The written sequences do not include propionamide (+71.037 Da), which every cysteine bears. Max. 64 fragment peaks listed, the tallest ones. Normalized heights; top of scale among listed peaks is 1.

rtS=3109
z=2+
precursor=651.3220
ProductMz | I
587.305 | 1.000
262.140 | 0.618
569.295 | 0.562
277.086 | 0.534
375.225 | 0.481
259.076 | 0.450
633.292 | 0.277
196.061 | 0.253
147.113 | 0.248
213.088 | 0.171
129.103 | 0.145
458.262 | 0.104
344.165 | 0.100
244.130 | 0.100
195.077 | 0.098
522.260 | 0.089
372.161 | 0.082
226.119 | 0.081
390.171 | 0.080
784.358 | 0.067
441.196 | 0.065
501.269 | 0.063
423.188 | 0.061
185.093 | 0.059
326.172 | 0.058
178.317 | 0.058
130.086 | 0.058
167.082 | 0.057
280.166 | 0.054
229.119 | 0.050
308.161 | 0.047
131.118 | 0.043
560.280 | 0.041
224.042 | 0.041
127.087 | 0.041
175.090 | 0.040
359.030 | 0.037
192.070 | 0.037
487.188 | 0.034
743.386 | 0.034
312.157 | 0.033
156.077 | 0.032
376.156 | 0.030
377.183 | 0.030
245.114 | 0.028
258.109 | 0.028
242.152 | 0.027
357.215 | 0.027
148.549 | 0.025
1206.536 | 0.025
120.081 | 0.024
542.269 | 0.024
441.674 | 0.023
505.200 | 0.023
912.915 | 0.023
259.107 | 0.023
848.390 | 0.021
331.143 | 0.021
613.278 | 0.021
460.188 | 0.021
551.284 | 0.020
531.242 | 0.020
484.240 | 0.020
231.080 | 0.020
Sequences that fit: no confident match
Measured neutral mass: 1300.629 Da

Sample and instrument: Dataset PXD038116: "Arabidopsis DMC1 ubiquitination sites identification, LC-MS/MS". Recorded for this sample: organism: Arabidopsis thaliana; material: recombinant DMC1 protein purified from Escherichia coli; treatment: in vitro ubiquitination assay. The proteins had been digested by trypsin. Measured on Orbitrap Fusion Lumos.